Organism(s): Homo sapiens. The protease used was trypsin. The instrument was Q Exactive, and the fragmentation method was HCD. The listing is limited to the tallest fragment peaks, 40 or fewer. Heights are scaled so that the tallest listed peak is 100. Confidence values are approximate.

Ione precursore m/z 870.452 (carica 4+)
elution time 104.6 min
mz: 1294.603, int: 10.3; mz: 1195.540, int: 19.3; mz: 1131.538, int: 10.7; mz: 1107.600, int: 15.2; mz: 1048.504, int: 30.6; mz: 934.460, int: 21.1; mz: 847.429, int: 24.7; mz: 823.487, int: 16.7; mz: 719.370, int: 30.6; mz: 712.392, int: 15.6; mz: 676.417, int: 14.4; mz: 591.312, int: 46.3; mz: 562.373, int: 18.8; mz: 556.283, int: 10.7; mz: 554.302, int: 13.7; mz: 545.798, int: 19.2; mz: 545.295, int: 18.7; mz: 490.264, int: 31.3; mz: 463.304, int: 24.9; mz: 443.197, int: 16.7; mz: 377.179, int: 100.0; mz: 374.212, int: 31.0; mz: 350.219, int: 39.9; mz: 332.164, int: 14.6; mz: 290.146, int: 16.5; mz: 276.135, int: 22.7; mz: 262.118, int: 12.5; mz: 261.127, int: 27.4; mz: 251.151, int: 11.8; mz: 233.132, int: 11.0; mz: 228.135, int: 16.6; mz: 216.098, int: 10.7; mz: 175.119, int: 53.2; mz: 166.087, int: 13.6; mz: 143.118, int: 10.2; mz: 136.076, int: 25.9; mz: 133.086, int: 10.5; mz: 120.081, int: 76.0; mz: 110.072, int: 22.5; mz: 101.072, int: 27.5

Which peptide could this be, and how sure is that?
VLHIVNFNTSVQALM(+15.99)LLFQVM(+15.99)NSQQTISDR (almost certain)

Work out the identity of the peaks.
101.072,imm. Q
110.072,imm. H
120.081,imm. F
175.119,y1
216.098,internal NT
228.135,internal VQ
233.132,internal LM(+15.99)-CO
251.151,internal LH
261.127,internal LM(+15.99)
262.118,internal NF
276.135,internal FQ
290.146,y2
332.164,internal ALM(+15.99)
350.219,b3
374.212,internal LM(+15.99)L
377.179,y3
463.304,b4
490.264,y4
554.302,b10-H2O²⁺
562.373,b5
591.312,y5
676.417,b6
712.392,b13²⁺
719.370,y6
823.487,b7
847.429,y7
934.460,y8
1048.504,y9
1107.600,b10-H2O
1131.538,y10-CH4SO
1195.540,y10
1294.603,y11

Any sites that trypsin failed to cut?
The peptide contains none.

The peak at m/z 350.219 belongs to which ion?
m/z 350.219, ion b3, the first 3 residues (VLH), charge 1+.

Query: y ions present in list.
y1, y2, y3, y4, y5, y6, y7, y8, y9, y10 and y11.